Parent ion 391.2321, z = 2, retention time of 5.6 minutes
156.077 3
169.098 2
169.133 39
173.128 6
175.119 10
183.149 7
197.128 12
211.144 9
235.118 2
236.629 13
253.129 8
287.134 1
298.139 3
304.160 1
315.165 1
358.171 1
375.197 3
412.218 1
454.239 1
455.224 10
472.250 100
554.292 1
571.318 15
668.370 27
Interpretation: IPVPAER (0.80); LPVPAER (0.20)
The I/L forms fit the peaks equally well.
Ions assigned for the first candidate: 472.25 y4, 169.13 internal PV-CO, 668.37 y6, 571.32 y5, 236.63 y4²⁺, 197.13 internal PV, 175.12 y1, 455.22 y4-NH3, 211.14 b2, 183.15 a2, 375.20 y3, 298.14 internal PAE, 169.10 internal PA, 287.13 y2-NH3, 454.24 y4-H2O, 358.17 y3-NH3, 554.29 y5-NH3, 304.16 y2

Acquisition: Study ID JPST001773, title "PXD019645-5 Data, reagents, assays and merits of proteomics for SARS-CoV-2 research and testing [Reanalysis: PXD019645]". Digestion was done with trypsin. The peptides were measured on Orbitrap Fusion Lumos.